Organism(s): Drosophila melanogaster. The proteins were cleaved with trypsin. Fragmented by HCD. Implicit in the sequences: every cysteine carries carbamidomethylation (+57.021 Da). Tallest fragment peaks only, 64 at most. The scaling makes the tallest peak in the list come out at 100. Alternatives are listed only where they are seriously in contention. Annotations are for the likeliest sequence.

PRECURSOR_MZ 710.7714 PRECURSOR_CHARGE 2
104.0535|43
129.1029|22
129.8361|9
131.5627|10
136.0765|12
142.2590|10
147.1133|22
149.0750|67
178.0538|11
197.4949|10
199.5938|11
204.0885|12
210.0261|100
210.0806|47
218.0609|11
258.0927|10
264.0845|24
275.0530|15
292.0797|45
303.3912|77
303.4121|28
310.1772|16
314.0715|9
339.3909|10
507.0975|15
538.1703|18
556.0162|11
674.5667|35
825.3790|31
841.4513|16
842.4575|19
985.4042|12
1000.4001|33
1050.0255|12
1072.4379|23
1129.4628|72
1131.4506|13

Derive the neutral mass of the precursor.
Neutral mass = 2 × (m/z − 1.00728) = 1419.528 Da.

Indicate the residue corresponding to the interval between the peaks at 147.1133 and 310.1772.
The gap is 163.0639, which matches tyrosine (Y), residue mass 163.0633.

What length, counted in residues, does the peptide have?
Peptide length = 12 residues.

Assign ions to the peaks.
[(147.1133, "y1 +K"), (310.1772, "y2 +Y"), (825.3790, "y7"), (985.4042, "y8 +C"), (1072.4379, "y9 +S"), (1129.4628, "y10 +G"), (292.0797, "b2 +MC"), (129.1029, "y1-H2O"), (264.0845, "a2"), (104.0535, "immonium M"), (136.0765, "immonium Y")]

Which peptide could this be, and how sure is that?
MCGSCSNENAYK
Chance of being right: 0.99